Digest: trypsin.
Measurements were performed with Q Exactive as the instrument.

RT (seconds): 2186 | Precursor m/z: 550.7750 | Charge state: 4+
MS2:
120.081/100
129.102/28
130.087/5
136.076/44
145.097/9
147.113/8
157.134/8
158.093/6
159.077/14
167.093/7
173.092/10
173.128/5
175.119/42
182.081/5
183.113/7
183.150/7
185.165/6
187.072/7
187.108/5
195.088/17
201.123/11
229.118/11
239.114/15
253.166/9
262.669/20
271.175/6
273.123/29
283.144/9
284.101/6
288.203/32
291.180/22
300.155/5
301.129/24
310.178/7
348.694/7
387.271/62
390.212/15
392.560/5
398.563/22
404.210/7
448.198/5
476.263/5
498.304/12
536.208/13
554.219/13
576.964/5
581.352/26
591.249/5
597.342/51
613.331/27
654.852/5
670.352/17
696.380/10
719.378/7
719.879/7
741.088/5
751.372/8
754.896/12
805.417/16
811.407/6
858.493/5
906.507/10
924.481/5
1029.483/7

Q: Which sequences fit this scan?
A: [Acetyl]-TFYHTAEDIRIDDGHVLR, 0.99

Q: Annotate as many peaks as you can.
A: immonium F (120.08), immonium Y (136.08), internal-TA-CO (145.10), y1-NH3 (158.09), internal-GH-CO (167.09), internal-TA (173.09), y1 (175.12), internal-GH (195.09), internal-DI-CO (201.12), internal-DI (229.12), internal-HT (239.11), y4++ (262.67), y2-NH3 (271.18), b2-H2O (273.12), y2 (288.20), y5++ (291.18), internal-YH (301.13), y6++ (348.69), y3 (387.27), y10+++ (398.56), internal-FYH (448.20), internal-DIRI (498.30), y5 (581.35), y10++ (597.34), y11++ (654.85), y6 (696.38), y12++ (719.38), y12++ iso1 (719.88), y13++ (754.90), y14++ (805.42), y7 (811.41)

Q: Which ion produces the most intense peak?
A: That peak, m/z 120.081, is immonium F: the immonium ion of phenylalanine.

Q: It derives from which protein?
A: Cyanovirin-N domain-containing protein (AA0117_g3940, A0A4Q4NM24, Alternaria alternata), residues 2 to 19.

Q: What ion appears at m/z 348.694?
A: You are looking at y6++ at m/z 348.694, which corresponds to the last 6 residues (DGHVLR), charge 2+.